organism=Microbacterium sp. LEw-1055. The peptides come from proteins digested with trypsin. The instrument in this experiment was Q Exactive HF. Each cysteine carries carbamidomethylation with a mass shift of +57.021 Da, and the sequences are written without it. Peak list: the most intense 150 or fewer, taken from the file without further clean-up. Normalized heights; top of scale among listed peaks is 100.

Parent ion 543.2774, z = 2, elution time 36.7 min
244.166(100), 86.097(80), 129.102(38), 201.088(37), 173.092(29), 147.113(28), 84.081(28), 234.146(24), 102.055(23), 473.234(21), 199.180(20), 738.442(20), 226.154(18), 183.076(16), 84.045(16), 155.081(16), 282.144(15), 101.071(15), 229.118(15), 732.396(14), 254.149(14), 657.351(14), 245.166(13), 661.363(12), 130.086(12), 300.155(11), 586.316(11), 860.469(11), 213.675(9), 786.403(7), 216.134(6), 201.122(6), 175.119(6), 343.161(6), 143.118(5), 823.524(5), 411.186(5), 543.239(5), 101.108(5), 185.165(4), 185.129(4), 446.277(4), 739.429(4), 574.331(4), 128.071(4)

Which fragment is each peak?
Imm-E-H2O 84.045, Imm-K-NH3 84.081, Imm-L/I 86.097, Imm-K 101.108, a1 102.055, y1-H2O 129.102, y1-NH3 130.086, y1 147.113, a2 173.092, b2-H2O 183.076, AL internal 185.129, b2 201.088, VE-CO internal 201.122, y2-H2O 226.154, VE internal 229.118, y2 244.166, y2 M+1 245.166, b3-H2O 282.144, b3 300.155, LGGD internal 343.161, b4-H2O 411.186, y5 473.234, y6 586.316, y7 657.351, y8 786.403

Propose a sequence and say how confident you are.
EAVEALGGDPK
Match confidence: 99%

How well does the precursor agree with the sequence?
+0.2 ppm, based on a calculated m/z of 543.2773.

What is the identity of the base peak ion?
mz=244.166; ion=y2; description=the last 2 residues (PK), charge 1+

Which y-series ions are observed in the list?
y1, y2, y5, y6, y7 and y8.

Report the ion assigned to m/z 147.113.
That's y1 at m/z 147.113, in other words the last residue (K), charge 1+.